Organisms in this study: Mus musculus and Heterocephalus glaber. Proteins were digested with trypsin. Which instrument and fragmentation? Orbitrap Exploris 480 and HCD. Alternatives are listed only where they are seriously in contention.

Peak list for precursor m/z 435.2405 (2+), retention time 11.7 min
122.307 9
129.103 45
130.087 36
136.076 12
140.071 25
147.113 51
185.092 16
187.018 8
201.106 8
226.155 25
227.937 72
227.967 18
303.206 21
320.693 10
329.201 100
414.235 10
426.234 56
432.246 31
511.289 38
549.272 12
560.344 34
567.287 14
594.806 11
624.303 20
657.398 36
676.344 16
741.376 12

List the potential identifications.
(-17.03)-QTPKEGVK
Certainty: very strong, 99%

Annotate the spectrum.
147.113 (y1) | 303.206 (y3) | 432.246 (y4) | 560.344 (y5) | 657.398 (y6) | 329.201 (y6 2+) | 567.287 (b5) | 624.303 (b6) | 129.103 (y1-H2O) | 130.087 (y1-NH3) | 414.235 (y4-H2O) | 320.693 (y6-NH3 2+) | 549.272 (b5-H2O) | 185.092 (a2) | 426.234 (parent-H2O 2+) | 226.155 (internal PK) | 511.289 (internal PKEGV)